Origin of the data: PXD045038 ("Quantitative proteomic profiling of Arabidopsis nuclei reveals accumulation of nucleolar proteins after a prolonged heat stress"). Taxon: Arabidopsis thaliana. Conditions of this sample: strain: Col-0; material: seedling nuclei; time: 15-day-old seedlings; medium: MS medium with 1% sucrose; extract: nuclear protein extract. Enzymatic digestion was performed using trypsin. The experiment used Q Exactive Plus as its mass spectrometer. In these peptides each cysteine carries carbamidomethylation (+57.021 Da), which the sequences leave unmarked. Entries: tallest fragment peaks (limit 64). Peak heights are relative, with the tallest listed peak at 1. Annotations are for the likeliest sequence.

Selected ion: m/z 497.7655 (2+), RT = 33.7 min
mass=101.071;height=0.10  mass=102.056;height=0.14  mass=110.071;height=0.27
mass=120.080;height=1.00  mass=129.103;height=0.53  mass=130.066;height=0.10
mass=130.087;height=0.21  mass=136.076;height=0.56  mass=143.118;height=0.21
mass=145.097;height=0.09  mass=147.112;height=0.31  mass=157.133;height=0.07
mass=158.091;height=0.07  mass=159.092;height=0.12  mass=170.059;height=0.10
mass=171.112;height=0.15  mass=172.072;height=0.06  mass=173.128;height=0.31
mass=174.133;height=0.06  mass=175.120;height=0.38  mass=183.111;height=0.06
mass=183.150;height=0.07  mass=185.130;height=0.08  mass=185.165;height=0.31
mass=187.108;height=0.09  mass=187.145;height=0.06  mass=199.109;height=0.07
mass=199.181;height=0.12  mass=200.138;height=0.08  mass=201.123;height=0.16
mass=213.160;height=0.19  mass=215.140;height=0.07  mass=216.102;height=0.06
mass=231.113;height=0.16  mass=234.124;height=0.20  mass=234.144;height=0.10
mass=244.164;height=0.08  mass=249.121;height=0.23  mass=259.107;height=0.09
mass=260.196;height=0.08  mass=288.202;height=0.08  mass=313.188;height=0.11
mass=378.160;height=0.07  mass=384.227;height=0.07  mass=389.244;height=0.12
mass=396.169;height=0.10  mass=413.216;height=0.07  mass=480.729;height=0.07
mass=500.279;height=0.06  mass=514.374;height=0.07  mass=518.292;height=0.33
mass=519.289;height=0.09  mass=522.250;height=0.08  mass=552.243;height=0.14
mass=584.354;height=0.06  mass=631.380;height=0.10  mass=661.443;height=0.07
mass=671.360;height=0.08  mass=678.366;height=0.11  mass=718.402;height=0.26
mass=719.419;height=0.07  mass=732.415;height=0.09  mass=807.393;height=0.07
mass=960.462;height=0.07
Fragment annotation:
175.120 → y(1) +R
288.202 → y(2) +L
389.244 → y(3) +T
518.292 → y(4) +E
631.380 → y(5) +I
718.402 → y(6) +S
158.091 → y(1)-NH3
500.279 → y(4)-H2O
259.107 → b(2)-H2O
102.056 → a(1)
249.121 → a(2)
120.080 → imm(F)
Peptide candidates:
1. EFSIETLR	tentative, 50%
2. EFSIETIR	tentative, 50%
These differ only by I and L, which have the same mass.